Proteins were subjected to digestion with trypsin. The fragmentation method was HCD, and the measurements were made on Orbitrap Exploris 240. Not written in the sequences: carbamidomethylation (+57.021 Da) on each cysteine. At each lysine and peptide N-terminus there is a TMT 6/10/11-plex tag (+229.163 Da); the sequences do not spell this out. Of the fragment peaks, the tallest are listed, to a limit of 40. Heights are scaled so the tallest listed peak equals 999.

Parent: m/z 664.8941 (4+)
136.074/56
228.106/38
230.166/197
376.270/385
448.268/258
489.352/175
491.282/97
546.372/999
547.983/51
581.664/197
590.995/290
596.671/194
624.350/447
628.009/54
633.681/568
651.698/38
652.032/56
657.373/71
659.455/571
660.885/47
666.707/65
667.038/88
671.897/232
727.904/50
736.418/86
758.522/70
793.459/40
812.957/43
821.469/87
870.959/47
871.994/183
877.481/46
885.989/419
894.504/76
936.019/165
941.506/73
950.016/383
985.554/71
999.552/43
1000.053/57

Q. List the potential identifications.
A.
* LLREEKDELGEQVLGLK - 99%

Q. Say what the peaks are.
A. intact tag 230.166, y1 376.270, b7+++ 448.268, y2 489.352, b8+++ 491.282, y3 546.372, b10+++ 547.983, b11+++ 590.995, b12+++ 633.681, y4 659.455, b13+++ 666.707, b13+++ M+1 667.038, b7++ 671.897, b8-NH3++ 727.904, b8++ 736.418, y5 758.522, b10-NH3++ 812.957, b10++ 821.469, b11-NH3++ 877.481, b11++ 885.989, b12-NH3++ 941.506, b12++ 950.016, b13++ 999.552, b13++ M+1 1000.053

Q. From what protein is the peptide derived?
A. E3 ubiquitin-protein ligase BRE1B (Rnf40, Q3U319), residues 802 to 818.

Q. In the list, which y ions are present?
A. y1, y2, y3, y4 and y5.